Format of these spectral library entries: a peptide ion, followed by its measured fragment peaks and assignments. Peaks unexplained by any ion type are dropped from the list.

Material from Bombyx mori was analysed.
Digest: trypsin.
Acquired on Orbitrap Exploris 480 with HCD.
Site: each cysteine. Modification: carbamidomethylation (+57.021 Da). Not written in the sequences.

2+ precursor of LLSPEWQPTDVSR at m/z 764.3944
  157.097: 7 [internal SP-CO]
  159.092: 12 [immonium W]
  175.119: 14 [y1]
  185.093: 9 [internal SP]
  199.108: 11 [internal PT]
  199.181: 34 [a2]
  201.124: 6 [internal LS]
  227.103: 23 [internal PE]
  227.176: 27 [b2]
  262.152: 4 [y2]
  296.126: 6 [internal SPE-H2O]
  314.136: 15 [internal SPE]
  314.207: 8 [b3]
  315.145: 7 [internal WQ]
  361.221: 14 [y3]
  413.182: 10 [internal PEW]
  476.251: 3 [y4]
  500.216: 4 [internal SPEW]
  541.240: 11 [internal PEWQ]
  577.298: 3 [y5]
  607.795: 22 [y10++]
  657.324: 3 [y6-NH3]
  674.349: 100 [y6]
  784.401: 5 [y7-H2O]
  785.384: 12 [y7-NH3]
  802.407: 26 [y7]
  988.488: 40 [y8]
  1099.523: 4 [y9-H2O]
  1117.529: 15 [y9]
  1214.583: 38 [y10]
  1301.613: 26 [y11]
Match probability: 0.99

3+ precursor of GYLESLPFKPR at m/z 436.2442
  136.076: 90 [immonium Y]
  173.129: 10 [internal SL-CO]
  175.119: 12 [y1]
  189.087: 2 [internal ES-CO]
  193.098: 100 [a2]
  199.072: 9 [internal ES-H2O]
  201.124: 4 [internal SL]
  215.140: 19 [internal LE-CO]
  217.082: 7 [internal ES]
  217.134: 5 [internal PF-CO]
  221.092: 15 [b2]
  243.135: 19 [internal LE]
  245.130: 5 [internal PF]
  255.146: 3 [y2-NH3]
  272.173: 12 [y2]
  276.170: 2 [internal FK]
  312.157: 17 [internal LES-H2O]
  322.699: 48 [y5++]
  330.167: 17 [internal LES]
  334.178: 2 [b3]
  373.225: 5 [internal PFK]
  379.242: 6 [y6++]
  400.269: 9 [y3]
  422.756: 4 [y7++]
  478.275: 10 [y8-H2O++]
  487.278: 8 [y8++]
  543.822: 5 [y9++]
  547.337: 12 [y4]
  627.362: 3 [y5-NH3]
  644.389: 98 [y5]
  757.479: 6 [y6]
  827.483: 2 [y7-NH3]
  844.505: 25 [y7]
  955.533: 2 [y8-H2O]
  973.556: 5 [y8]
Match probability: 0.99

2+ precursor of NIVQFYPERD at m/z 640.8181
  136.076: 12 [immonium Y]
  200.140: 100 [a2]
  211.108: 4 [b2-NH3]
  227.102: 3 [internal PE]
  228.135: 55 [b2]
  276.134: 2 [internal QF]
  290.147: 6 [y2]
  310.176: 2 [b3-NH3]
  327.204: 11 [b3]
  375.204: 4 [internal VQF]
  383.205: 2 [internal PER]
  468.715: 4 [y7-H2O++]
  499.215: 13 [y4-NH3]
  516.242: 28 [y4]
  662.277: 3 [y5-NH3]
  679.307: 20 [y5]
  826.375: 36 [y6]
  936.425: 5 [y7-H2O]
  937.409: 12 [y7-NH3]
  954.434: 38 [y7]
  1053.503: 44 [y8]
Match probability: 0.99

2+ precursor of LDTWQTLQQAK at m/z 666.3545
  147.113: 55 [y1]
  159.092: 100 [immonium W]
  201.124: 22 [a2]
  218.151: 39 [y2]
  229.119: 46 [b2]
  294.183: 12 [y5++]
  329.181: 9 [y3-NH3]
  330.166: 19 [b3]
  346.210: 15 [y3]
  457.245: 16 [y4-NH3]
  474.269: 17 [y4]
  587.358: 17 [y5]
  688.402: 47 [y6]
  798.452: 13 [y7-H2O]
  799.436: 31 [y7-NH3]
  816.461: 40 [y7]
  968.494: 19 [b8-H2O]
  1002.542: 18 [y8]
  1103.589: 9 [y9]
Match probability: 0.99

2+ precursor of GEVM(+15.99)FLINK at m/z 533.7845
  120.081: 84 [immonium F]
  129.103: 100 [y1-H2O]
  130.087: 37 [y1-NH3]
  147.113: 84 [y1]
  159.077: 45 [a2]
  187.072: 52 [b2]
  244.130: 14 [y2-NH3]
  261.157: 65 [y2]
  286.141: 19 [b3]
  374.241: 28 [y3]
  408.194: 22 [internal M(+15.99)FL]
  487.328: 14 [y4]
  634.394: 33 [y5]
  781.431: 26 [y6]
Match probability: 0.99

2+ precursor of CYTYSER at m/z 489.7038
  102.055: 9 [immonium E]
  133.043: 35 [a1]
  136.076: 45 [immonium Y]
  158.093: 10 [y1-NH3]
  175.119: 48 [y1]
  286.150: 13 [y2-H2O]
  296.107: 83 [a2]
  304.163: 14 [y2]
  324.101: 7 [b2]
  374.172: 9 [y3-NH3]
  391.195: 26 [y3]
  554.259: 33 [y4]
  637.297: 7 [y5-H2O]
  655.306: 100 [y5]
  818.371: 21 [y6]
Match probability: 0.99